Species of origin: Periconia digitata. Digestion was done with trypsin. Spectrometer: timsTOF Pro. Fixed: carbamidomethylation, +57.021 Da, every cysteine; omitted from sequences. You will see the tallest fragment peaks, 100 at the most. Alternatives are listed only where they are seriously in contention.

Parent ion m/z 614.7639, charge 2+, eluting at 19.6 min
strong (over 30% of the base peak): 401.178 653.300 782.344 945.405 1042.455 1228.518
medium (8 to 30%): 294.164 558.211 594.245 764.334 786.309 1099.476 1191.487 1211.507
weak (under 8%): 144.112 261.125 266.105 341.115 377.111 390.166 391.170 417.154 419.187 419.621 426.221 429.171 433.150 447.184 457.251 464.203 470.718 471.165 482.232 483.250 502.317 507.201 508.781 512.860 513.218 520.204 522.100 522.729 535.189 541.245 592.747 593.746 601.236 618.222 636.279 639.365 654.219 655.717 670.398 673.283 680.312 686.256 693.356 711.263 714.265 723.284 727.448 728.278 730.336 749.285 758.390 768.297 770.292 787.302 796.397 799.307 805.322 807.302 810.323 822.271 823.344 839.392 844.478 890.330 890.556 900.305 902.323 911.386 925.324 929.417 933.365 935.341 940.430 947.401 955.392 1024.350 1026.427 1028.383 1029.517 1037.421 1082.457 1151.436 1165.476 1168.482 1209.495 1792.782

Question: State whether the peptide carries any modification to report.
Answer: No, none.

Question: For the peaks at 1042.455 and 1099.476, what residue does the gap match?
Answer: Delta = 57.021; match: glycine (G) (residue mass 57.021).

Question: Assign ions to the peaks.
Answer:
y_4: 482.232
y_6 +GN: 653.300
y_7 +E: 782.344
y_8 +Y: 945.405
y_9 +P: 1042.455
y_10 +G: 1099.476
b_4: 447.184
b_9: 935.341
y_6-NH3: 636.279
y_7-H2O: 764.334
y_8-H2O^2+: 464.203
y_9-NH3^2+: 513.218
y_10-NH3: 1082.457
b_4-H2O: 429.171
b_5-H2O: 558.211
a_4: 419.187
p: 1228.518

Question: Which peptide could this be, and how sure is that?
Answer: {"EGPYEGNGMFK": 0.99}

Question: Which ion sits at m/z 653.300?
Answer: What appears at m/z 653.300 is y_6, namely the last 6 residues (GNGMFK), charge 1+.